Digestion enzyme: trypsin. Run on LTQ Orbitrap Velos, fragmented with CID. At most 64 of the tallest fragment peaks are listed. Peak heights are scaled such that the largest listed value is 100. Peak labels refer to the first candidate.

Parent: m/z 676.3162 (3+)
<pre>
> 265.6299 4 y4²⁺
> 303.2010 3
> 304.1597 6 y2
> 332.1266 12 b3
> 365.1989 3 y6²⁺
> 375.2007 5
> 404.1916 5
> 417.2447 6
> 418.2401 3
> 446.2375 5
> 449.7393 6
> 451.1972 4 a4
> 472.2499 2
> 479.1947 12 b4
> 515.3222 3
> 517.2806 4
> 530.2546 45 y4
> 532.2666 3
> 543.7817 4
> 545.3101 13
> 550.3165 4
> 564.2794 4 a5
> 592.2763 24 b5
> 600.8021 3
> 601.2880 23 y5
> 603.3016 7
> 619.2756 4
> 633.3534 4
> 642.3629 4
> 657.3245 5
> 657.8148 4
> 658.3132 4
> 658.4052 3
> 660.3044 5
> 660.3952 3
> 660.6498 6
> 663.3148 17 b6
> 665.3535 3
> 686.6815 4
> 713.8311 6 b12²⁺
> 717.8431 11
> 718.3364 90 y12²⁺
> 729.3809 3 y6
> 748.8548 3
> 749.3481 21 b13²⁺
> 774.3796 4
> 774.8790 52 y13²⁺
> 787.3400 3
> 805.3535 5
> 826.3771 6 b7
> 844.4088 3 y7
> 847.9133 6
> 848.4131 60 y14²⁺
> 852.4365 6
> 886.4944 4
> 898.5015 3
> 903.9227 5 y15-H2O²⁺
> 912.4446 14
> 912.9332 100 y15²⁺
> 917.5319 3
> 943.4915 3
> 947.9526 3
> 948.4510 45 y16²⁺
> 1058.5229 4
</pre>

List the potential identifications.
{"MAEFLAYDQ[+0.9840]IDKAPEER": 0.95}

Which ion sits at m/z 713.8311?
At m/z 713.8311 the ion is b12²⁺, which denotes the first 12 residues (MAEFLAYDQIDK), charge 2+.